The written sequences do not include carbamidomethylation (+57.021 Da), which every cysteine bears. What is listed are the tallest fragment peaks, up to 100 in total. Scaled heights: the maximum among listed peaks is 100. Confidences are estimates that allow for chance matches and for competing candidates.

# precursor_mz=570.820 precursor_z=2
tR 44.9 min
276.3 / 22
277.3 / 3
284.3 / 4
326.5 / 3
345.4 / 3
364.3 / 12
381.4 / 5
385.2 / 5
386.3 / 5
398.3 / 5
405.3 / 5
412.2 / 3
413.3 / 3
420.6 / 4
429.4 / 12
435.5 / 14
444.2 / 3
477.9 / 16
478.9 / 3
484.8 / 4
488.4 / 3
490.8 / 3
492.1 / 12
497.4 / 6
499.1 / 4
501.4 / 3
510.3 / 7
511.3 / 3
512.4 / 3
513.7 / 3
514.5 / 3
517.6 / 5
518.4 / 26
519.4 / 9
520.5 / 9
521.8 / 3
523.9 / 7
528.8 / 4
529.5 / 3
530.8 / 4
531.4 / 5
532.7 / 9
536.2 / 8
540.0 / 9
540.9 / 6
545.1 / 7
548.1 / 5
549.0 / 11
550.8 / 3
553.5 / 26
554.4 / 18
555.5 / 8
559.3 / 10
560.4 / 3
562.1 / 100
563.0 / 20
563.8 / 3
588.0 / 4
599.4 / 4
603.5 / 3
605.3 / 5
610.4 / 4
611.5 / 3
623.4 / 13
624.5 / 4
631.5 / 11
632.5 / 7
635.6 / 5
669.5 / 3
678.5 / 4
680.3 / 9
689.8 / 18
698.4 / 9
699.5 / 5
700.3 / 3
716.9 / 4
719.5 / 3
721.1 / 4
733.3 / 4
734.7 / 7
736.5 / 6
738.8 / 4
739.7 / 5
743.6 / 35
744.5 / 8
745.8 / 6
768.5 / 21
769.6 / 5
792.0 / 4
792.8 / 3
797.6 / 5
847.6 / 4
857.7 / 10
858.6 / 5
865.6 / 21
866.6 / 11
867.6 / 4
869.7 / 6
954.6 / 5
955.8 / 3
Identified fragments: 562.1: precursor-18^2, 518.4: y4, 276.3: y2, 865.6: b8, 768.5: y6, 435.5: y7^2, 623.4: b6, 492.1: y8^2, 631.5: y5, 866.6: b8 isotope, 520.5: y9^2, 519.4: y4 isotope, 510.3: b5, 736.5: b7, 769.6: y6 isotope, 405.3: y3, 847.6: b8-18, 624.5: b6 isotope, 511.3: b5 isotope, 501.4: y4-17
Sequences that fit:
* TGLTHIIETR | 99%
Formula: C49H85N15O16
Calculated mass: 1139.6299 Da
Intensity explained: 38%
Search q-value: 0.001
Protein match: Intermembrane lipid transfer protein VPS13C (Vps13c, Q8BX70)
Peptide ends: one end was not made by the enzyme
Residues whose order the peaks leave open: T9-R10

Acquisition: The material is from Mus musculus. Experimental condition: run type: fraction series; material: brain; extract: whole proteome, in-gel tryptic digest; fraction: 1. Digestion enzyme: trypsin. Precursors were fragmented using CID; instrument: LTQ Orbitrap. Low-resolution MS/MS; allow 0.5 m/z on fragment masses.